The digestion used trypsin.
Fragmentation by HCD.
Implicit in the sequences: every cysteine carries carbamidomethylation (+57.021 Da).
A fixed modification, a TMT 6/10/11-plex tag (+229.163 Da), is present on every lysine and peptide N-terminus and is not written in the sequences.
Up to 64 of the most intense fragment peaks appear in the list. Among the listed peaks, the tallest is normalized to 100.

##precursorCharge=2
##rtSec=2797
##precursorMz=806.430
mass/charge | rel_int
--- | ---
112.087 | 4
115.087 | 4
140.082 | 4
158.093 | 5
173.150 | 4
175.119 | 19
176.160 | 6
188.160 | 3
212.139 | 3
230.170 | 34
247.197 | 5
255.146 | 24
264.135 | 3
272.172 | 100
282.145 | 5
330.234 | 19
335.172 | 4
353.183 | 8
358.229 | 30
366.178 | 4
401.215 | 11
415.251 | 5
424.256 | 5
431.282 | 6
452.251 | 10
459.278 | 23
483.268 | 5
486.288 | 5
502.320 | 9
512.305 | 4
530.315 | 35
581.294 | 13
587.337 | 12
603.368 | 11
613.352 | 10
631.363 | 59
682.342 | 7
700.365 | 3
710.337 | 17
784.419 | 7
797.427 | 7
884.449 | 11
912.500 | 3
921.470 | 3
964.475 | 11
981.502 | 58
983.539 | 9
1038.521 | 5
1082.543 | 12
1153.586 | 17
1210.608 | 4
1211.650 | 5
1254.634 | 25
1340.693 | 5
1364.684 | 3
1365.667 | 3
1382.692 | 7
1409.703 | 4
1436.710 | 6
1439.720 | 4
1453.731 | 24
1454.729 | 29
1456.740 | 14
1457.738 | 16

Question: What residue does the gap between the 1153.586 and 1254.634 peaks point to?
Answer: That is a gap of 101.048, so it matches threonine (T) (residue mass 101.048).

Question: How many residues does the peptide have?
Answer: The peptide has 13 residues.

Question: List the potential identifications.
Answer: QTATPPSAVEEPR
How sure: firm

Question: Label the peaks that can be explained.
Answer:
175.119: y1
272.172: y2
401.215: y3
700.365: y6
884.449: y8
981.502: y9
1082.543: y10
1153.586: y11
1254.634: y12
358.229: b1
459.278: b2
530.315: b3
631.363: b4
912.500: b7
983.539: b8
1211.650: b10
1340.693: b11
158.093: y1-17
255.146: y2-17
964.475: y9-17
512.305: b3-18
613.352: b4-18
330.234: a1
431.282: a2
502.320: a3
603.368: a4
797.427: prec-18(2+)
264.135: int PPS-18
282.145: int PPS
353.183: int PPSA
452.251: int PPSAV
581.294: int PPSAVE
112.087: imm R-17
230.170: cleaved tag

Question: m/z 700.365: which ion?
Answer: m/z 700.365 corresponds to y6, i.e. the last 6 residues (AVEEPR), charge 1+.